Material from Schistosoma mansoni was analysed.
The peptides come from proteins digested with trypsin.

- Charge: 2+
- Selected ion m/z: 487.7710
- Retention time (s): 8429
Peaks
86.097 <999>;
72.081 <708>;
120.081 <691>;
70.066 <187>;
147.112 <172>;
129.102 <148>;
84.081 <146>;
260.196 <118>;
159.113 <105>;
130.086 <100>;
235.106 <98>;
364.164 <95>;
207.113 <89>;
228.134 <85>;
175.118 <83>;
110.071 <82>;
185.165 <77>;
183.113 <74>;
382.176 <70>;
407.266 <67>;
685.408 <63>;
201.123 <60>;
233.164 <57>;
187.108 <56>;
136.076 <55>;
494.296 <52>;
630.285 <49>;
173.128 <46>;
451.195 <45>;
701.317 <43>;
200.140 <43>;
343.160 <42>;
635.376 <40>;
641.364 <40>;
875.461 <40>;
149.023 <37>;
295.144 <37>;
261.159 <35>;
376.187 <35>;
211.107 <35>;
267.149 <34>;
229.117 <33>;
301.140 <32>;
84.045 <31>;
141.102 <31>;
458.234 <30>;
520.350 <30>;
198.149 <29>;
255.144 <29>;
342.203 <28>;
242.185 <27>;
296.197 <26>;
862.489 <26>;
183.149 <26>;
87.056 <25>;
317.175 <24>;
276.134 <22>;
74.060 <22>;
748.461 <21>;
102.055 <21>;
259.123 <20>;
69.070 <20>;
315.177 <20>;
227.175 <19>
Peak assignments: {"147.112": "y1 +K", "260.196": "y2 +I", "407.266": "y3 +F", "494.296": "y4 +S", "641.364": "y5 +F", "875.461": "y7 +SF", "187.108": "b2 +VS", "129.102": "y1-H2O", "130.086": "y1-NH3", "242.185": "y2-H2O", "159.113": "a2", "207.113": "internal-SF-CO", "233.164": "internal-FI-CO", "235.106": "internal-SF", "261.159": "internal-FI", "267.149": "internal-FF-CO", "295.144": "internal-FF", "364.164": "internal-SFF-H2O", "382.176": "internal-SFF", "72.081": "imm. V", "84.081": "imm. K-NH3", "86.097": "imm. L/I", "120.081": "imm. F"}
Match: VSFFSFIK, highly likely, 95%
PTMs: none
Bonds covered: 7 of 7
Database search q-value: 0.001
Precursor neutral mass: 973.527 Da
Residues the ladder does not order: none